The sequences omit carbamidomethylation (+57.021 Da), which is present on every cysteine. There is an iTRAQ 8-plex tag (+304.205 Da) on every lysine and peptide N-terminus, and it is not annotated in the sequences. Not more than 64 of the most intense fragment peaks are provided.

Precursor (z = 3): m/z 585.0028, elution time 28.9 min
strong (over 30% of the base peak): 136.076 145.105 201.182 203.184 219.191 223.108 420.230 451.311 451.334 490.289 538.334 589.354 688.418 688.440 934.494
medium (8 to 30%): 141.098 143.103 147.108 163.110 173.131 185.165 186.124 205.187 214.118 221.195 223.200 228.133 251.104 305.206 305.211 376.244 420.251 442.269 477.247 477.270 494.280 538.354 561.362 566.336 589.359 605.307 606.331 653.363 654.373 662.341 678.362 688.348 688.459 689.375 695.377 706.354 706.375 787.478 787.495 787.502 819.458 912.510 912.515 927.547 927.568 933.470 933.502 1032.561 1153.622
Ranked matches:
1. ANVVVASLEDK (almost certain)
Modifications: only the fixed ones; Calculated mass: 1752.0243 Da; Backbone bonds with an ion: 8 of 10; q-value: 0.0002; Observed mass: 1751.987 Da; Order taken from the database: A6-L8
Peak labels:
451.311,y1
566.336,y2
695.377,y3
689.375,y10^2+
376.244,b1
490.289,b2
589.359,b3
688.440,b4
787.495,b5
678.362,y3-NH3
927.547,b7-H2O
561.362,a3
305.211,intact tag

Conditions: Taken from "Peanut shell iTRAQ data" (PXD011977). The material is from Arachis hypogaea. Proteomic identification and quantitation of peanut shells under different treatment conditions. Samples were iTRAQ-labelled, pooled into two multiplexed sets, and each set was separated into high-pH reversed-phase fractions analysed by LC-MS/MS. Recorded for this sample: run type: fraction series; material: shell; extract: high-pH reversed-phase peptide fraction; itraq channels: mixed treatment conditions. The digestion used trypsin. Instrument: TripleTOF 5600.